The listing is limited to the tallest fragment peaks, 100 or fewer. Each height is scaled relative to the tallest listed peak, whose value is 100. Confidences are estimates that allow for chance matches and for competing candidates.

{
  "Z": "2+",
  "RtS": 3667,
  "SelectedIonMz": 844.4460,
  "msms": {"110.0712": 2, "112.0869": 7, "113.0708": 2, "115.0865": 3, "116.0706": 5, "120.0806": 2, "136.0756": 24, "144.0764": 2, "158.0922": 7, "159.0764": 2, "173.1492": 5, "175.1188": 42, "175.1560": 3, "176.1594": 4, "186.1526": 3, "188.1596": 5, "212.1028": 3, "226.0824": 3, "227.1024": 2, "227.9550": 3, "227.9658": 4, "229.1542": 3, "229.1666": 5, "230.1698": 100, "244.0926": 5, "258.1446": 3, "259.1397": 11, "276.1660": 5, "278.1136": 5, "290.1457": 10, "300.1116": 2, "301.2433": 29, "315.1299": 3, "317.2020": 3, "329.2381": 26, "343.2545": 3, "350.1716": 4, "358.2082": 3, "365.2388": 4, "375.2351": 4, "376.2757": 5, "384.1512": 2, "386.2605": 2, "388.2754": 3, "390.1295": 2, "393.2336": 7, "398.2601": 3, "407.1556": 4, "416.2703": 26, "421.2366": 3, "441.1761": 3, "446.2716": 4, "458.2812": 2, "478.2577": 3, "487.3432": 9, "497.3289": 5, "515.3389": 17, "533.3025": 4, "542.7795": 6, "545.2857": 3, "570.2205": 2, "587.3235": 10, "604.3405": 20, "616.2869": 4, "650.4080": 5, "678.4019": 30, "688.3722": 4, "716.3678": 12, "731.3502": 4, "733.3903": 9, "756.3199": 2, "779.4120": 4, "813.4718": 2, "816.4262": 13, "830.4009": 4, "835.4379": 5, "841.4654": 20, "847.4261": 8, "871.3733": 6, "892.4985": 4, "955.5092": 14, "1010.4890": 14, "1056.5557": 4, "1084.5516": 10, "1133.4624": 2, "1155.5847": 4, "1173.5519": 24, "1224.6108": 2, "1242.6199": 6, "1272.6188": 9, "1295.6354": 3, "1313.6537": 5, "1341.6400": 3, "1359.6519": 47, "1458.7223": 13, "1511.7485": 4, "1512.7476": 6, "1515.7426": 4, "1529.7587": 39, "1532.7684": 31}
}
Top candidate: [+229.1629]-VSVYYNEASAVTR [very strong, 99%]
Modifications: a TMT 6/10/11-plex tag on the N-terminus; Elemental formula: C72[13C]4H119N18[15N]O24; Matched intensity: 69%; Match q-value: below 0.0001; Organism: Drosophila melanogaster; Neutral mass: 1686.877 Da; Stretches of unproven order: none
Peak identities: {"cleaved tag": 230.1698, "y12": 1359.6519, "y1": 175.1188, "b4": 678.4019, "a1": 301.2433, "b2": 416.2703, "b1": 329.2381, "Y immonium": 136.0756, "y10": 1173.5519, "y6": 604.3405, "b5": 841.4654, "b3": 515.3389, "b6": 955.5092, "y9": 1010.4890, "y2-NH3": 259.1397, "b7": 1084.5516, "y7": 733.3903, "a3": 487.3432, "y11": 1272.6188, "y8": 847.4261, "R-NH3 immonium": 112.0869, "y1-NH3": 158.0922, "b9": 1242.6199, "b10": 1313.6537, "parent-H2O²⁺": 835.4379, "int. NE": 244.0926, "y2": 276.1660, "a4": 650.4080, "int. YN": 278.1136, "b3-H2O": 497.3289, "b8": 1155.5847, "a7": 1056.5557, "int. YNE": 407.1556, "y8-NH3": 830.4009, "y4": 446.2716, "int. SVY": 350.1716, "y5": 533.3025, "y3": 375.2351, "b10-H2O": 1295.6354, "b2-H2O": 398.2601, "a2": 388.2754, "int. NEA": 315.1299, "int. YYN": 441.1761, "y12-H2O": 1341.6400, "int. SAV": 258.1446, "int. NE-H2O": 226.0824, "y3-NH3": 358.2082, "int. AS": 159.0764, "b9-H2O": 1224.6108, "int. YYNE": 570.2205, "a5": 813.4718}

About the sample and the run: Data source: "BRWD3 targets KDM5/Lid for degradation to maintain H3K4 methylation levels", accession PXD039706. Taxonomy: Drosophila melanogaster. Sample conditions: material: embryos; time: 18-24 h after egg laying; extract: anti-HA immunoprecipitation; mixed conditions: BRWD3-HA IP and Oregon-R control IP, 3 replicates each. Protease: trypsin. Spectra were acquired by HCD fragmentation; the instrument was Orbitrap Fusion.